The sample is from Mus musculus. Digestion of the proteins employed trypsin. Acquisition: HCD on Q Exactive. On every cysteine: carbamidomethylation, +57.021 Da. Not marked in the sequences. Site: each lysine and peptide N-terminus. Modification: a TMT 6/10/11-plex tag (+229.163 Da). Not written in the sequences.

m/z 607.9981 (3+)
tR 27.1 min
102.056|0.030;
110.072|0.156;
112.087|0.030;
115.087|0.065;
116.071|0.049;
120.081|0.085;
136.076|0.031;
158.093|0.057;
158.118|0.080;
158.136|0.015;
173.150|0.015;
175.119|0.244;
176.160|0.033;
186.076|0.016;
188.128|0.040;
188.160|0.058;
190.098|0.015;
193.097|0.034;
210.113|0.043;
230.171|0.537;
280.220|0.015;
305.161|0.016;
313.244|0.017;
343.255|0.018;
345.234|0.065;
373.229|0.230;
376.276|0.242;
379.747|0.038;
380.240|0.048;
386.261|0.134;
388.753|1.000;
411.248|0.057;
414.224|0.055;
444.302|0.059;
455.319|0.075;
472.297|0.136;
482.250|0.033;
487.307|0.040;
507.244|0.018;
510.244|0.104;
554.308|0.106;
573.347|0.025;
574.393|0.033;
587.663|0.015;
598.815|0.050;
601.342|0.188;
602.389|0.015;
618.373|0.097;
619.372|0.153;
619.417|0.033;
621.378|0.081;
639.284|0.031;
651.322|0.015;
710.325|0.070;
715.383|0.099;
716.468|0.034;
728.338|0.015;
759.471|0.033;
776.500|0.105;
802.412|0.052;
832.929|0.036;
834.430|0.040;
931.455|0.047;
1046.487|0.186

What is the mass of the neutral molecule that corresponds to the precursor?
1820.972 Da, which is the difference m/z − 1.00728 multiplied by 3.

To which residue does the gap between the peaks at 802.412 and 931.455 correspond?
Observed 129.043, residue mass 129.043, matched to glutamate (E).

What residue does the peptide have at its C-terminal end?
R, arginine.

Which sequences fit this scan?
* E(me)VENSEDPKFR - fairly confident

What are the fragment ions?
102.056 (Imm-E); 112.087 (Imm-R-NH3); 120.081 (Imm-F); 158.093 (y1-NH3); 175.119 (y1); 230.171 (intact tag); 305.161 (y2-NH3); 345.234 (a1); 373.229 (b1); 380.240 (y4-NH3^2+); 388.753 (y4^2+); 444.302 (a2); 455.319 (int(PK)); 472.297 (b2); 554.308 (y7^2+); 573.347 (a3); 601.342 (b3); 602.389 (int(PKF)); 715.383 (b4); 759.471 (y4-NH3); 776.500 (y4); 802.412 (b5); 931.455 (b6); 1046.487 (b7)

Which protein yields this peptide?
Vinculin (Vcl, Q64727), residues 770 to 780.